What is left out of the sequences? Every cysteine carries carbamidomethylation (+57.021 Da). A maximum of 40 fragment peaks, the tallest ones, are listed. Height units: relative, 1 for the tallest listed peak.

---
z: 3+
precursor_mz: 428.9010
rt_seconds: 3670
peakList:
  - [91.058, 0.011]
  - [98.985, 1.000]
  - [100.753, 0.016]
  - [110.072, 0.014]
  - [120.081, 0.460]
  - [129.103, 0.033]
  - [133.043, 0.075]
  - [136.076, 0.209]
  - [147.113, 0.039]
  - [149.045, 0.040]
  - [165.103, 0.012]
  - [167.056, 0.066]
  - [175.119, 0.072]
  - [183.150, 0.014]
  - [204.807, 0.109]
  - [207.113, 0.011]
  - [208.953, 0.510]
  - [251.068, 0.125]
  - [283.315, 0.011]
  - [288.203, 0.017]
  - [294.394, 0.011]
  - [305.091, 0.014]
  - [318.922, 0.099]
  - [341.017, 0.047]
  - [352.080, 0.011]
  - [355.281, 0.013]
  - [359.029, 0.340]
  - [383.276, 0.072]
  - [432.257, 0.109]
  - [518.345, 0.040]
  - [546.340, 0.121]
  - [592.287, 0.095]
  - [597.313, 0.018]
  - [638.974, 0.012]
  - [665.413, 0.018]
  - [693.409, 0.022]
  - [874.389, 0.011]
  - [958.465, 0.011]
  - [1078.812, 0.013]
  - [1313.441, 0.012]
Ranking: {"RLIYFCGSIR": "secure, 99%"}
Mods: only the fixed ones
Chemical formula: C58H93N17O14S
Precursor mass error: +0.2 ppm
Backbone bonds with an ion: 6 of 9
Precursor neutral mass: 1283.681 Da
Order not fixed by the main ion series: R1-I3, G7-S8
Matched peaks: 120.081 -> imm F; 133.043 -> imm C(cam); 136.076 -> imm Y; 175.119 -> y1; 288.203 -> y2; 305.091 -> CGS internal; 355.281 -> a3; 383.276 -> b3; 432.257 -> y4; 518.345 -> a4; 546.340 -> b4; 592.287 -> y5; 665.413 -> a5; 693.409 -> b5

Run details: Proteins were proteolysed with trypsin. Instrument | Q Exactive.